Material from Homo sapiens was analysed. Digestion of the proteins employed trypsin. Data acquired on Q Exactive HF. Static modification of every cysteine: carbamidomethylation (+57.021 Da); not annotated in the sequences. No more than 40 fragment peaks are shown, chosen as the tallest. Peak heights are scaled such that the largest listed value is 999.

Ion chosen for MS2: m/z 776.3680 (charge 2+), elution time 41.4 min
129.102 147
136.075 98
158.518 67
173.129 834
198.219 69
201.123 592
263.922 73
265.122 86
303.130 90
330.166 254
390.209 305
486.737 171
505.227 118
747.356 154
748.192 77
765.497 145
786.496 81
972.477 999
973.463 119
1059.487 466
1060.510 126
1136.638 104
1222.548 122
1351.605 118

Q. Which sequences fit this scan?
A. SIEYSPQLEDAGSR
Assignment confidence: 99%

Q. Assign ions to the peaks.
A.
- y(9), 972.48
- a(2), 173.13
- b(2), 201.12
- y(10), 1059.49
- y(4), 390.21
- b(3), 330.17
- y(9)++, 486.74
- y(7), 747.36
- y(11), 1222.55
- y(12), 1351.61
- y(5), 505.23
- Imm-Y, 136.08

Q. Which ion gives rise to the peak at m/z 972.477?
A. Identity of m/z 972.477: y(9) - the last 9 residues (PQLEDAGSR), charge 1+.

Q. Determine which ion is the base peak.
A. The ion at m/z 972.477 is y(9), corresponding to the last 9 residues (PQLEDAGSR), charge 1+.